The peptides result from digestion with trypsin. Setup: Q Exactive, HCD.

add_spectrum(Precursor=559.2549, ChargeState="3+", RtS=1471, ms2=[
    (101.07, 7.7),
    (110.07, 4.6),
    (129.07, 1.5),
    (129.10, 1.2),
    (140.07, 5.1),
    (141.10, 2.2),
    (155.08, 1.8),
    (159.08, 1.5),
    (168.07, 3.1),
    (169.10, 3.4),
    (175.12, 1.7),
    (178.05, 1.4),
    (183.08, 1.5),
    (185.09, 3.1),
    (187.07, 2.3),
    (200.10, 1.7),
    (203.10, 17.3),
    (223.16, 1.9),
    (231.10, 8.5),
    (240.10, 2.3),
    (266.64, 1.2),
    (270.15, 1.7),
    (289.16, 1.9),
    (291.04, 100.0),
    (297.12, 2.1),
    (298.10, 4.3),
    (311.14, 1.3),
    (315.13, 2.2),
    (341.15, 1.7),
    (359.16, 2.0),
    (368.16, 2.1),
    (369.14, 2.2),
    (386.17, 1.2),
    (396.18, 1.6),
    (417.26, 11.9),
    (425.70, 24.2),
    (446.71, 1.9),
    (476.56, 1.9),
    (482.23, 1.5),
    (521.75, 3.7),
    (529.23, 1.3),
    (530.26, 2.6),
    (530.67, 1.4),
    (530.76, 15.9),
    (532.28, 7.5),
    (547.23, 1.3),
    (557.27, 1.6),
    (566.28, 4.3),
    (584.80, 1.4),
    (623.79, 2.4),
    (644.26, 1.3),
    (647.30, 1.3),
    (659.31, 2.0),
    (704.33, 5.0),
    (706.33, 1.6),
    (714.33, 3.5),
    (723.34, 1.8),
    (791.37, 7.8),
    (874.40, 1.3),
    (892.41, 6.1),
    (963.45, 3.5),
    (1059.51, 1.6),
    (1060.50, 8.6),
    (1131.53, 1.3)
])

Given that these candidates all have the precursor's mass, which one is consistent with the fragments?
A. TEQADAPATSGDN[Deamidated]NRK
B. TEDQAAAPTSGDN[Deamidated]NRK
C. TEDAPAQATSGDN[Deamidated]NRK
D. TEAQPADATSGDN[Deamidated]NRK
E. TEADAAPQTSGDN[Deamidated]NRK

Answer: A

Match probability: 0.95
Interpreted peaks: y3 at 417.26, y4 at 532.28, y4^2 at 266.64, y5 at 647.30, y6 at 704.33, y7 at 791.37, y7^2 at 396.18, y8 at 892.41, y8^2 at 446.71, y9 at 963.45, y9^2 at 482.23, y10 at 1060.50, y10^2 at 530.76, y11 at 1131.53, y11^2 at 566.28, y12^2 at 623.79, y13^2 at 659.31, y14^2 at 723.34, b2 at 231.10, b3 at 359.16, y1-H2O at 129.10, y8-H2O at 874.40, y10-H2O^2 at 521.75, y11-H2O^2 at 557.27, y14-H2O^2 at 714.33, b3-H2O at 341.15, a2 at 203.10, internal-PAT at 270.15, internal-QAD at 315.13, internal-QADA at 386.17, internal-PATSGD at 529.23, imm(Q) at 101.07